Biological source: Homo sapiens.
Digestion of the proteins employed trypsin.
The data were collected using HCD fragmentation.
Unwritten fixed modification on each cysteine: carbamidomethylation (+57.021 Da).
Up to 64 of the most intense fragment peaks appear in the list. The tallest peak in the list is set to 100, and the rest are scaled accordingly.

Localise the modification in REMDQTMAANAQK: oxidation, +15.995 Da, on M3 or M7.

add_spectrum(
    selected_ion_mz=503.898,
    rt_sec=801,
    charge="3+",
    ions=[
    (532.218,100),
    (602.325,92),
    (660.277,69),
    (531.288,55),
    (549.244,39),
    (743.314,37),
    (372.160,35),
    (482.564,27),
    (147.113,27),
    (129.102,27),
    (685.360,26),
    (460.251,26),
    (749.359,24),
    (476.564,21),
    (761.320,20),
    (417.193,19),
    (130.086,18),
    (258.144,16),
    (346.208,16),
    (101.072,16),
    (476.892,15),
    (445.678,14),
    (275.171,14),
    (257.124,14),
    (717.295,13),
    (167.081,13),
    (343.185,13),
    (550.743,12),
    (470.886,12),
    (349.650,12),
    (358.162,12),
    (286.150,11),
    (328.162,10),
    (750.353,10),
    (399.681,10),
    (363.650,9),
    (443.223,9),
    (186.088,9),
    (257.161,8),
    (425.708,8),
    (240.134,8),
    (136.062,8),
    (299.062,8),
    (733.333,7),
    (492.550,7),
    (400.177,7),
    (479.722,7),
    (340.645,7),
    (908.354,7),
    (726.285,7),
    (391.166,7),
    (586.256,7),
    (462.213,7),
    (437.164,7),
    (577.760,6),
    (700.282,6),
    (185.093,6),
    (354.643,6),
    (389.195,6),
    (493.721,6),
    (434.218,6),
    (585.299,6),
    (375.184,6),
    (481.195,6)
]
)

The modification is on M7: REMDQTM(ox)AANAQK. What is seen for b4 at 532.218, b5 at 660.277 and y7 at 749.359 fits M7 and does not fit M3.

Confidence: very strong
Fragment matches:
| m/z | ion |
|---|---|
| 147.113 | y1 |
| 275.171 | y2 |
| 346.208 | y3 |
| 460.251 | y4 |
| 531.288 | y5 |
| 602.325 | y6 |
| 749.359 | y7 |
| 375.184 | y7²⁺ |
| 425.708 | y8²⁺ |
| 286.150 | b2 |
| 417.193 | b3 |
| 532.218 | b4 |
| 660.277 | b5 |
| 761.320 | b6 |
| 908.354 | b7 |
| 129.102 | y1-H2O |
| 130.086 | y1-NH3 |
| 257.161 | y2-H2O |
| 258.144 | y2-NH3 |
| 443.223 | y4-NH3 |
| 585.299 | y6-NH3 |
| 685.360 | y7-CH4SO |
| 343.185 | y7-CH4SO²⁺ |
| 743.314 | b6-H2O |
| 372.160 | b6-H2O²⁺ |
| 445.678 | b7-H2O²⁺ |
| 481.195 | b8-H2O²⁺ |
| 389.195 | a3 |
| 733.333 | a6 |
| 482.564 | precursor-CH4SO³⁺ |
| 186.088 | AN internal |
| 257.124 | AAN internal |
| 328.162 | AANA internal |
| 391.166 | TM(ox)AA internal |
| 101.072 | immonium Q |